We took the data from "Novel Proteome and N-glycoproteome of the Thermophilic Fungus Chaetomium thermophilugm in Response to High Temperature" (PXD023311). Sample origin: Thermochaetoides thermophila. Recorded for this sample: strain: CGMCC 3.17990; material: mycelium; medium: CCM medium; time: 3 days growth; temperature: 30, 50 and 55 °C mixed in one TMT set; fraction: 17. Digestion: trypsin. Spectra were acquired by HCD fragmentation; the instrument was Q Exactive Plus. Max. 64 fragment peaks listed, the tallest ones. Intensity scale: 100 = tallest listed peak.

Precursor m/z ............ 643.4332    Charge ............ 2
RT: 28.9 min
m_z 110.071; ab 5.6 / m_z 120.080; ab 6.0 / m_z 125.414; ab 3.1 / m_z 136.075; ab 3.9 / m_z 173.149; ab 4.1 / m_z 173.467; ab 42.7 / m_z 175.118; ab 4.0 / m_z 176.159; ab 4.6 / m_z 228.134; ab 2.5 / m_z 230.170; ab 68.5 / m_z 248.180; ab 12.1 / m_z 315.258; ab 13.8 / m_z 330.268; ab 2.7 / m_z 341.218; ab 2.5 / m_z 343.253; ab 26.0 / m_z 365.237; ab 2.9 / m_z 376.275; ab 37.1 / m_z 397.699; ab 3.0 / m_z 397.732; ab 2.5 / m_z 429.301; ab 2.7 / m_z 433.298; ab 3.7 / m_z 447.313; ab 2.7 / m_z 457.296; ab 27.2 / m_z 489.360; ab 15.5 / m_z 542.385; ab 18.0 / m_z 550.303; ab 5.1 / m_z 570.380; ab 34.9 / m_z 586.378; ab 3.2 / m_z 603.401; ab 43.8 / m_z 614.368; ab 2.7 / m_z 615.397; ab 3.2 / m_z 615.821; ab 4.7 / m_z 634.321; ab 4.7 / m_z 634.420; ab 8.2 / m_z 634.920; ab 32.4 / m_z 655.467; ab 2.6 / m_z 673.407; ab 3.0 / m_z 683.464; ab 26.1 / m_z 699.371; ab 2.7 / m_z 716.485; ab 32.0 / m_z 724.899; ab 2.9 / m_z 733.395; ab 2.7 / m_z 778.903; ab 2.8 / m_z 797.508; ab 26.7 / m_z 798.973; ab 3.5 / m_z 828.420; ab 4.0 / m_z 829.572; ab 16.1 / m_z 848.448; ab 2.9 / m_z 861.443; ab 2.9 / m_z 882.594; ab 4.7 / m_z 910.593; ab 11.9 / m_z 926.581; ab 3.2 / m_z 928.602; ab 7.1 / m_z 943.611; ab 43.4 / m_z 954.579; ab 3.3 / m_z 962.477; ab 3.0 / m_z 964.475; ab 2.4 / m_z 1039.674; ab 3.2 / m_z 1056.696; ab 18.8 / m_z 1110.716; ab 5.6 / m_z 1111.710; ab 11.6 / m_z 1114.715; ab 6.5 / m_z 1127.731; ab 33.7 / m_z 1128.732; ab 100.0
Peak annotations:
  230.170 intact tag
  603.401 y3
  943.611 y6
  376.275 y1
  570.380 b3
  634.920 p-NH3(2+)
  716.485 y4
  457.296 b2
  797.508 b5
  683.464 b4
  343.253 b1
  542.385 a3
  829.572 y5
  489.360 y2
  315.258 a1
  910.593 b6
  882.594 a6
  586.378 y3-NH3
  926.581 y6-NH3
  429.301 a2
  655.467 a4
  228.134 NL internal
  341.218 NLI internal
Possible peptides:
- (+229.16)-LNLINLK(+229.16): 99%
PTMs: a TMT 6/10/11-plex tag on the N-terminus and a TMT 6/10/11-plex tag on K7
Elemental formula: C54[13C]8H110N12[15N]2O14
Calculated monoisotopic mass: 1284.8535 Da
Share of listed intensity explained: 58%
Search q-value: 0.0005
Order not fixed by the main ion series: none